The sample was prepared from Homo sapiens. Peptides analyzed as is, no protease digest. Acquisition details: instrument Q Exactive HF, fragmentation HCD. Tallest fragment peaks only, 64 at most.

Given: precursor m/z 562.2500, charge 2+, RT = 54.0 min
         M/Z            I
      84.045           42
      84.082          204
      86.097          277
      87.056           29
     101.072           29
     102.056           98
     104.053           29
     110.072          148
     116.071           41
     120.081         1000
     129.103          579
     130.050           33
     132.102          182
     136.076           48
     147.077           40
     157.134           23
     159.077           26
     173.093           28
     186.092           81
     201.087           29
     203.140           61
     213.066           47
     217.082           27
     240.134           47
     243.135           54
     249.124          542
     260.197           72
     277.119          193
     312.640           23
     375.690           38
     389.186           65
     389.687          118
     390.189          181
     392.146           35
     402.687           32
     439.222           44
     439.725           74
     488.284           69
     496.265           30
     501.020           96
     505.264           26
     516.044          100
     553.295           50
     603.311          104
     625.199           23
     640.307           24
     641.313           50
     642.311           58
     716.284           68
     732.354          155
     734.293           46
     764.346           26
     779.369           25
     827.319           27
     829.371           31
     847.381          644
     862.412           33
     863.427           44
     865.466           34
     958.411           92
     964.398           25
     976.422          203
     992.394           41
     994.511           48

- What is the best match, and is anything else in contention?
  #1 FEDEDRAEL, 99%

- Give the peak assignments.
  84.05 (imm(E-H2O)), 86.10 (imm(L/I)), 102.06 (imm(E)), 120.08 (imm(F)), 132.10 (y1), 173.09 (internal-AE-CO), 201.09 (internal-AE), 243.14 (y2-H2O), 249.12 (a2), 277.12 (b2), 392.15 (b3), 488.28 (y4), 603.31 (y5), 732.35 (y6), 829.37 (y7-H2O), 847.38 (y7), 958.41 (y8-H2O), 964.40 (a8), 976.42 (y8), 992.39 (b8)

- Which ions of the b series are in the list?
  b2, b3 and b8.

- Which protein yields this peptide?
  Tetratricopeptide repeat protein 4 (TTC4, O95801), residues 329 to 337.

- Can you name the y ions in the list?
  y1, y4, y5, y6, y7 and y8.